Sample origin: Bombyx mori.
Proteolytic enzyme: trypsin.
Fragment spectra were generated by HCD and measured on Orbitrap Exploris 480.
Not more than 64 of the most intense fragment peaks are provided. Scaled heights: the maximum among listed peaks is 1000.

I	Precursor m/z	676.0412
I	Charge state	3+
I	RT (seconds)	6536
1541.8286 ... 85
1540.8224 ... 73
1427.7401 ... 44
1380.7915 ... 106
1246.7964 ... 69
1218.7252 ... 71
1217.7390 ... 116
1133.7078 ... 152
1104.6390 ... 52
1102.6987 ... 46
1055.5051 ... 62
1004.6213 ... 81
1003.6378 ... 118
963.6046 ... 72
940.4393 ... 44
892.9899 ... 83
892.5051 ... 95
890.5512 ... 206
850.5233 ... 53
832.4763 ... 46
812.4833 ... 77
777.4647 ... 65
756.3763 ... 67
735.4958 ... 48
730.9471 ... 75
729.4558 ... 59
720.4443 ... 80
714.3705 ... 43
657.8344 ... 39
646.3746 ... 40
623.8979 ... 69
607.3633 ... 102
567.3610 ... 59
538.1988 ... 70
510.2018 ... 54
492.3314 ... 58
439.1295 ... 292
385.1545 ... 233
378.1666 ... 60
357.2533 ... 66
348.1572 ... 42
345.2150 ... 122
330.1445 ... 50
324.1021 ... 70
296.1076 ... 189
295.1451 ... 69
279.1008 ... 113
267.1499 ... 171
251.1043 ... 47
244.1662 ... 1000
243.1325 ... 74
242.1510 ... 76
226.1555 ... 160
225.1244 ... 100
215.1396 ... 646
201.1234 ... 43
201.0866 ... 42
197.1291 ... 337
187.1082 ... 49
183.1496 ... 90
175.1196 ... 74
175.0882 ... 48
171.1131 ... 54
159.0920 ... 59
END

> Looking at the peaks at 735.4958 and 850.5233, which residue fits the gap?
The peaks are 115.0275 apart, matching aspartate (D) with residue mass 115.0269.

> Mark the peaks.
{"171.1131": "LG internal", "215.1396": "a2", "225.1244": "b2-H2O", "226.1555": "y2-H2O", "243.1325": "b2", "244.1662": "y2", "251.1043": "YD-CO internal", "279.1008": "YD internal", "296.1076": "C[+57.0215]Y-CO internal", "324.1021": "C[+57.0215]Y internal", "357.2533": "y3", "378.1666": "YDV internal", "385.1545": "b3-H2O", "439.1295": "C[+57.0215]YD internal", "492.3314": "KHLI internal", "538.1988": "C[+57.0215]YDV internal", "567.3610": "y10++", "623.8979": "y11++", "730.9471": "y13++", "735.4958": "y6", "812.4833": "y14++", "850.5233": "y7", "892.5051": "y15++", "963.6046": "y8", "1133.7078": "y10", "1246.7964": "y11"}

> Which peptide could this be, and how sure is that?
EIC[+57.0215]YDVLGLLDKHLIPK
Confidence: 0.99